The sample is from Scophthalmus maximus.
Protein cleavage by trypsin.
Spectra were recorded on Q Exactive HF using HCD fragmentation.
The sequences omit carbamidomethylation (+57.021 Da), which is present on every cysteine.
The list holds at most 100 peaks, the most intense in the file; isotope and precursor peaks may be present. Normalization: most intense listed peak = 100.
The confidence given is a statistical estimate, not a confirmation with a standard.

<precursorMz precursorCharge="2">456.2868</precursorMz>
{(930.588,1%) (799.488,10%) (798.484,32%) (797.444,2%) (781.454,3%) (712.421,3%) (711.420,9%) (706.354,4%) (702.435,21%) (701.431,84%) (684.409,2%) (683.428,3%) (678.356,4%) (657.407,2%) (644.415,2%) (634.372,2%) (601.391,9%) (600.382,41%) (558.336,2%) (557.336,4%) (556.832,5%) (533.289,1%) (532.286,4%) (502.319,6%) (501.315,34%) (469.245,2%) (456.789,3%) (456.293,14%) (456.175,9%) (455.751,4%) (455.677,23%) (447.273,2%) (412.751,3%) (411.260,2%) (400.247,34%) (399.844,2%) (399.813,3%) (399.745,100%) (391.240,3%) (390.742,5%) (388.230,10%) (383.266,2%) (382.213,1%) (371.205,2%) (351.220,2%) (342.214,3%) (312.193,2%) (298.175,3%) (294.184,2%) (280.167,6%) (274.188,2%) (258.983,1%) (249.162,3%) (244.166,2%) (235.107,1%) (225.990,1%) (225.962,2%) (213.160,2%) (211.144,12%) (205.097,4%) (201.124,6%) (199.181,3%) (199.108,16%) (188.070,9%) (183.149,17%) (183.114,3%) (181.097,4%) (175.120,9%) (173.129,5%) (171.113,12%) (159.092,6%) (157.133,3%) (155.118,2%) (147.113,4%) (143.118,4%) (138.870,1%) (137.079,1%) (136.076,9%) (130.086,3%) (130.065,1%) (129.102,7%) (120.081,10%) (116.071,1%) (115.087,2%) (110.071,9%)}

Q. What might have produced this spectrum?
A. LPTVLNVR (almost certain)

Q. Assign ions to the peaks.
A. 171.113: int. PT-CO, 173.129: int. TV-CO, 175.120: y1, 181.097: int. PT-H2O, 183.114: int. TV-H2O, 183.149: a2, 199.108: int. PT, 201.124: int. TV, 211.144: b2, 213.160: int. VL, 274.188: y2, 280.167: int. PTV-H2O, 294.184: b3-H2O, 298.175: int. PTV, 312.193: b3, 342.214: y6-H2O++, 351.220: y6++, 371.205: y3-NH3, 383.266: a4, 388.230: y3, 390.742: y7-H2O++, 391.240: y7-H2O++ M+1, 399.745: y7++, 400.247: y7++ M+1, 411.260: b4, 501.315: y4, 502.319: y4 M+1, 600.382: y5, 684.409: y6-NH3, 701.431: y6, 702.435: y6 M+1, 781.454: y7-NH3, 798.484: y7, 799.488: y7 M+1

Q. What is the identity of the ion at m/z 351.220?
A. m/z 351.220 corresponds to y6++, i.e. the last 6 residues (TVLNVR), charge 2+.

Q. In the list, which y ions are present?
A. y1, y2, y3, y4, y5, y6 and y7.

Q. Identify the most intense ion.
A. The ion at m/z 399.745 is y7++, corresponding to the last 7 residues (PTVLNVR), charge 2+.